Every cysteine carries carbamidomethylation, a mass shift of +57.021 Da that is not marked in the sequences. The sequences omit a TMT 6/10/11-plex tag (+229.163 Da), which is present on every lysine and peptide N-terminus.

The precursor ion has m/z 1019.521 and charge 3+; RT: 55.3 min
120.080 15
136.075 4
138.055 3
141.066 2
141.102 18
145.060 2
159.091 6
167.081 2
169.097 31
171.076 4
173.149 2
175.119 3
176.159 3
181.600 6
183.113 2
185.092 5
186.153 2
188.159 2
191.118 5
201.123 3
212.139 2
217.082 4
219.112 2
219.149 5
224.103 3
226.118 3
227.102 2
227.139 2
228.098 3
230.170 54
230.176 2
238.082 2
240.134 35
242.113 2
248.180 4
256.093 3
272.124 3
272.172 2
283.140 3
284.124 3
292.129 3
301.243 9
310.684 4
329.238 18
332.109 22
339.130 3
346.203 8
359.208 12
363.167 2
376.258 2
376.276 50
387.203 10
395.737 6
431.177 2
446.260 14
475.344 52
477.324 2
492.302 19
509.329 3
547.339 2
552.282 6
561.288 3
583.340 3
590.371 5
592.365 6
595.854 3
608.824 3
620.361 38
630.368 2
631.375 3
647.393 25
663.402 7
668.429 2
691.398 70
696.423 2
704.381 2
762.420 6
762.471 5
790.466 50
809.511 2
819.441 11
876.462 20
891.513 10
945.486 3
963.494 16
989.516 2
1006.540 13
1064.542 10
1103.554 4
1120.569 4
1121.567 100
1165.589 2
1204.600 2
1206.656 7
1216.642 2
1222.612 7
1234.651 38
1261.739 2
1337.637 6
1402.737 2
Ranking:
1) VYQAVTDDLPAAFVDGTTSGGDGDVK: very strong, 99%
Formula: C128[13C]8H212N30[15N]2O47; Theoretical neutral mass: 3055.5392 Da; Backbone bonds with an ion: 22 of 25; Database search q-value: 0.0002; Residues whose order the peaks leave open: P10-A11, A12-V14
Assignments:
m/z 120.080: imm F
m/z 136.075: imm Y
m/z 141.102: internal PA-CO
m/z 145.060: internal SG
m/z 169.097: internal PA
m/z 183.113: internal VT-H2O
m/z 191.118: internal AF-CO
m/z 201.123: internal VT
m/z 217.082: internal TD
m/z 219.112: internal AF
m/z 230.170: intact tag
m/z 240.134: internal PAA
m/z 272.124: internal VDG
m/z 292.129: internal YQ
m/z 301.243: a1
m/z 329.238: b1
m/z 332.109: internal TDD
m/z 363.167: internal YQA
m/z 376.276: y1
m/z 387.203: internal PAAF
m/z 431.177: internal VTDD
m/z 475.344: y2
m/z 492.302: b2
m/z 590.371: y3
m/z 592.365: a3
m/z 620.361: b3
m/z 630.368: y4-NH3
m/z 647.393: y4
m/z 663.402: a4
m/z 691.398: b4
m/z 762.420: y5
m/z 762.471: a5
m/z 790.466: b5
m/z 819.441: y6
m/z 876.462: y7
m/z 891.513: b6
m/z 945.486: y8-H2O
m/z 963.494: y8
m/z 989.516: b7-NH3
m/z 1006.540: b7
m/z 1064.542: y9
m/z 1103.554: b8-H2O
m/z 1121.567: b8
m/z 1165.589: y10
m/z 1204.600: y11-H2O
m/z 1206.656: a9
m/z 1216.642: b9-H2O
m/z 1222.612: y11
m/z 1234.651: b9
m/z 1337.637: y12
m/z 1402.737: b11

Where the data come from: The sample material stems from Rattus norvegicus. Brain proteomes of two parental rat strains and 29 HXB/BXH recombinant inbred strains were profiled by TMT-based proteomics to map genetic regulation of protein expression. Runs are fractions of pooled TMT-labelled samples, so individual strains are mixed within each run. Recorded for this sample: material: whole brain. Proteolysis was carried out with trypsin. Fragmentation by HCD; spectra measured on Orbitrap Fusion.